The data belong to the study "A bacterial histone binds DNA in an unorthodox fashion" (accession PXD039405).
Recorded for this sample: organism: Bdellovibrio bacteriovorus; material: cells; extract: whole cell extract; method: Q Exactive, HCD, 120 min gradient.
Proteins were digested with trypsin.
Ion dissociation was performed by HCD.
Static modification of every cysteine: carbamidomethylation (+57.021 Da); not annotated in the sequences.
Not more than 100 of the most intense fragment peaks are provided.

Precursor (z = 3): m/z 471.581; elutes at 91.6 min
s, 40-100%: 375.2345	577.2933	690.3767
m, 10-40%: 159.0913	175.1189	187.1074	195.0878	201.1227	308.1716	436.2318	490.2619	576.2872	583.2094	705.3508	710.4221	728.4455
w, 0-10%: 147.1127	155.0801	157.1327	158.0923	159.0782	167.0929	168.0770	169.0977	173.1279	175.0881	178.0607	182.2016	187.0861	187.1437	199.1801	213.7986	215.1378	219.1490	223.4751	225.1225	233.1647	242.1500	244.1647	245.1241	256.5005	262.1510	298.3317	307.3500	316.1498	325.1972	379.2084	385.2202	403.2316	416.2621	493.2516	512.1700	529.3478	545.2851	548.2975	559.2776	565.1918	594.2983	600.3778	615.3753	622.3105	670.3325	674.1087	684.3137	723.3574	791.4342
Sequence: GHLQWTLSDISR, confident, 99%
Mods: none; Bonds covered: 10 of 11; Protein: Uncharacterized protein (B9G79_09135, A0A1Z3NDE2); Protein positions: 4-15; Measured neutral mass: 1411.721 Da; Residues the ladder does not order: G1-H2
Fragment annotation:
y1-NH3	158.09
immonium W	159.09
a2	167.09
LS-CO internal	173.13
y1	175.12
TL-CO internal	187.14
b2	195.09
LS internal	201.12
TL internal	215.14
LQ internal	242.15
y2-NH3	245.12
y2	262.15
b3	308.17
LSD internal	316.15
y3	375.23
HLQ internal	379.21
b4	436.23
y4	490.26
y5-H2O	559.28
y5	577.29
b5	622.31
y6	690.38
b6-H2O	705.35
b6	723.36